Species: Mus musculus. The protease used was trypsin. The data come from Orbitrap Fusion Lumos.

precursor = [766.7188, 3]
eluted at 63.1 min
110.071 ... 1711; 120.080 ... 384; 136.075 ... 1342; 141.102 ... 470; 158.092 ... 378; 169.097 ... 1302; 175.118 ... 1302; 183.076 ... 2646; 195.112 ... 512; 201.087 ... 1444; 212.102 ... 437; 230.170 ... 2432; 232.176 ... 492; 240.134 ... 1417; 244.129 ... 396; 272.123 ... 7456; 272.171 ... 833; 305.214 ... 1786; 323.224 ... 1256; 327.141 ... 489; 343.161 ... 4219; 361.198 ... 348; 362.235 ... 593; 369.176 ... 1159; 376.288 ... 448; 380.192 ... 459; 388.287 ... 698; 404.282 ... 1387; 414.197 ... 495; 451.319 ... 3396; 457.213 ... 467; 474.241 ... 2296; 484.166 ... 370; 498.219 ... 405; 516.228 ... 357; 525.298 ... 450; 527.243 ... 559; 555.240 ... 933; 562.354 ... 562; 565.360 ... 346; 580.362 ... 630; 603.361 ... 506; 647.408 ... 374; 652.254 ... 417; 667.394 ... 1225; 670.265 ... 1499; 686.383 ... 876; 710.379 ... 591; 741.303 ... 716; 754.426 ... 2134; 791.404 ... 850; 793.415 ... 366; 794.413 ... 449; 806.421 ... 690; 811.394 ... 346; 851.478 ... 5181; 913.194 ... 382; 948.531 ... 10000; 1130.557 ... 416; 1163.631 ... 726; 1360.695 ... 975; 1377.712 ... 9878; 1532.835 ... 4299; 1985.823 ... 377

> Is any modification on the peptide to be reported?
Yes, as follows: acetylation on the N-terminus and a TMTpro tag on K21.

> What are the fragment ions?
mz,ion
451.319,y1 +K(tmtpro)
580.362,y2 +E
667.394,y3 +S
754.426,y4 +S
851.478,y5 +P
948.531,y6 +P
201.087,b2 +(ac)-SA
272.123,b3 +A
343.161,b4 +A
414.197,b5 +A
562.354,y2-H2O
183.076,b2-H2O
244.129,a3
141.102,internal AP-CO
169.097,internal AP
195.112,internal PP
240.134,internal AAP
369.176,internal PAAE
498.219,internal PPSSE
555.240,internal PAAEGE
305.214,cleaved tag

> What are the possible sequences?
(ac)-SAAAAPAAEGEDAPVPPSSEK(tmtpro)
Match confidence: very high

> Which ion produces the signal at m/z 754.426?
The signal at m/z 754.426 corresponds to y4, namely the last 4 residues (SSEK), charge 1+.

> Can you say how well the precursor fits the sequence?
Theoretical m/z 766.7189; mass error -0.1 ppm.